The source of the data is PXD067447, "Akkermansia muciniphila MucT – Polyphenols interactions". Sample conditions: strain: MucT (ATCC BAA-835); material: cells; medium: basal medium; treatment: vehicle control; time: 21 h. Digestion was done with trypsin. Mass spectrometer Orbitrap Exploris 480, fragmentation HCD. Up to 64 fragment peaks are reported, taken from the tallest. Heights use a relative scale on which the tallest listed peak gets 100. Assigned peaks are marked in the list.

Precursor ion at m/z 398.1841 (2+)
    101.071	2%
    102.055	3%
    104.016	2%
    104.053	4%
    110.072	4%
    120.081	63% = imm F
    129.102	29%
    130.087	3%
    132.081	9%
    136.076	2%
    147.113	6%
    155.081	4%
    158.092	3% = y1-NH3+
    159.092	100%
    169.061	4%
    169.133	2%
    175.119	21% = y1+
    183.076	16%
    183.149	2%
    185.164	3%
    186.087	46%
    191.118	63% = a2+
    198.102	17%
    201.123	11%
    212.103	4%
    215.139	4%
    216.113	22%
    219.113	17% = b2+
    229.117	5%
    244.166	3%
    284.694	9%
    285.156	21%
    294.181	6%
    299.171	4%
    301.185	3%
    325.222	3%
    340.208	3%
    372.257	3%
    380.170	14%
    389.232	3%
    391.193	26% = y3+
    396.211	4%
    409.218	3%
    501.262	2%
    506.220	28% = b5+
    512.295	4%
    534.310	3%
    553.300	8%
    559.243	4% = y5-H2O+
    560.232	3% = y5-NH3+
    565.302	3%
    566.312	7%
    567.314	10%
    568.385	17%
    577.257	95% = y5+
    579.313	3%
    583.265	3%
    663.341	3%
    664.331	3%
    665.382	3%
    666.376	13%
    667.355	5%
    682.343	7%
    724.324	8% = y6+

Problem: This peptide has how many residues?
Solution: Residue count: 7.

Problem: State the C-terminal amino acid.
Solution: That is arginine (R).

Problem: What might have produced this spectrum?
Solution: AFADTDR
Confidence: 99%
Close rivals: n/a